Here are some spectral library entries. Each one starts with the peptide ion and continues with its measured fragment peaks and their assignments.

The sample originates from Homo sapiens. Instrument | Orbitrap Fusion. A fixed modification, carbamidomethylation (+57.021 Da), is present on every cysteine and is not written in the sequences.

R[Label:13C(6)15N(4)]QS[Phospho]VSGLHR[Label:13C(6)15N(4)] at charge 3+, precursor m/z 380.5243
120.095 5
124.076 16
141.102 24
143.118 6
156.077 6
156.089 3
161.597 22 y2^2
165.083 4
167.103 5
167.117 8 y1-18
173.472 3
174.088 8
182.602 4 b3-98^2
185.127 55 y1
200.619 3
209.626 7 y3-17^2
210.124 3 y3-17^2+i
218.138 26 y3^2
235.026 4
246.649 11 y4^2
251.150 3 int. LH
259.156 7
267.180 4 a2
275.651 5 b5-98^2
277.156 4
278.149 6 b2-17
281.161 2 y5-18^2
286.148 4
286.865 3
290.164 8 y5^2
294.175 8
295.175 100 b2
304.165 16 b6-98^2
308.172 4 int. GLH
308.807 3
312.202 4
321.184 4
322.186 52 y2
326.799 5
346.177 4
347.865 3 prec-98^3
356.772 3
363.199 3
364.196 43 b3-98
367.209 3
395.205 4 int. SGLH
417.246 5
434.266 3
435.270 40 y3
463.264 28 b4-98
474.266 4
491.290 4
492.291 48 y4
516.290 3
522.303 3
532.286 5
550.298 3 b5-98
561.306 18
578.321 4
579.322 56 y5
589.303 8
606.320 3
607.317 18 b6-98
692.405 4
Certainty: very high

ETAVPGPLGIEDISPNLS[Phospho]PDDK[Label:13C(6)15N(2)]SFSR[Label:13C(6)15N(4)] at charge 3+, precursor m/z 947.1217
136.061 55
143.117 8
151.142 7
152.056 49
155.080 10 int. PG
183.148 7
185.126 7 y1
192.076 8
195.076 14
213.086 41 b2-18
216.087 42
231.097 11 b2
232.082 12
238.118 33
252.133 7 int. PGP
256.128 9
266.113 22
272.159 8 y2
284.123 100 b3-18
302.134 82 b3
326.232 7
337.223 20
355.197 22
365.218 18 int. PGPL
373.208 22 a4
384.236 8
401.203 15 b4
422.239 25 int. PGPLG
485.241 14 y8^2
506.261 14 y4
507.328 11
535.324 20 int. PGPLGI
625.320 7 int. PLGIED
642.371 24 y5
664.365 20
681.843 21 y12-98^2
725.357 9 y13-98^2
729.708 16
730.828 7 y12^2
733.389 7
757.396 22 y6
779.395 33
781.064 49
813.726 9
814.398 15
892.477 12
903.932 15 y16-98^2
961.493 8
969.476 45 y8
979.506 16
988.989 18 y18-98^2
1038.494 17 y9-98
1094.058 12 y20-98^2
1122.564 13 y21-98^2
1151.583 8 y10-98
1162.089 13 b23-98^2
1162.583 21 b23-98^2+i
1170.597 7
1171.095 100 y22-98^2
1220.085 25 y22^2
1362.675 23 y12-98
1372.707 7
1449.714 16 y13-98
1460.656 9 y12
Certainty: very high

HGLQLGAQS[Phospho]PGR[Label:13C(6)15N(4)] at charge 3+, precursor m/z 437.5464
120.081 17
129.066 10 int. GA
129.102 13
136.062 47
136.075 21
137.103 10
137.116 26
143.118 6
152.057 19
155.127 11
167.104 6
170.104 9 y3^2
173.496 8
185.127 35 y1
187.071 6
195.088 48 b2
198.087 6
204.620 8 y4-98^2
216.088 13
218.618 9 b4^2
242.149 25 y2
250.119 16
259.638 10
260.132 29
290.162 35 b3-18
299.172 8 int. GLQ
303.671 6 b6^2
308.173 47 b3
308.629 9 y5-18^2
321.181 10
321.237 15
325.199 55
338.201 7
339.203 100 y3
350.162 29
371.193 6
378.158 9
390.206 9
408.228 62 y4-98
449.196 16
476.229 7
506.203 10 y4
507.303 11
518.271 29
519.259 50
536.285 45 y5-98
537.279 9 y5-98+i
549.320 13 b5
578.239 12
578.344 8 a6
588.329 10 b6-18
589.313 12 b6-17
606.338 45 b6
607.326 45 y6-98
617.237 12 y5-17
636.346 7
646.332 6
647.319 11
664.345 71 y7-98
677.382 7 b7
682.356 7
762.322 8 y7
776.324 12
912.437 7
Certainty: very high

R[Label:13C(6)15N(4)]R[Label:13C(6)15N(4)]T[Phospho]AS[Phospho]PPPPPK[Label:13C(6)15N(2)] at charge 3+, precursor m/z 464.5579
126.053 3
137.115 6 y1-18
155.125 4 y1
167.115 7 b2^2
195.110 5 int. PP
208.632 14 b3-98^2
213.120 5
230.153 3
234.166 6 y2-18
241.787 5
243.622 3
244.150 7 b4-98^2
252.176 29 y2
257.620 19 b3^2
272.169 4 y5^2
274.137 11
278.161 5
278.661 32
287.666 15
293.139 5 b4^2
306.462 3
306.796 31
310.172 4
320.695 7 y6^2
327.148 10
327.187 26
327.648 100 b5-98^2
331.218 4 y3-18
336.192 5
336.653 4
349.227 27 y3
361.021 6
362.177 5
375.673 7
375.714 10
376.174 77 b6-98^2
376.636 10 b5^2
384.715 3
399.234 9
405.238 9
410.703 11
415.734 10
416.243 3
424.237 7
424.699 43 b7-98^2
425.155 3
431.081 5
431.892 17 prec-98^3
432.565 3
433.705 5
437.896 4
446.279 28 y4
459.690 21
472.763 4
473.224 5 b8-98^2
473.687 42 b7^2
508.216 4
530.297 3
543.330 13 y5
556.312 6
636.271 3
640.380 13 y6
654.288 22 b5-98
734.250 4 b5-18
Certainty: very high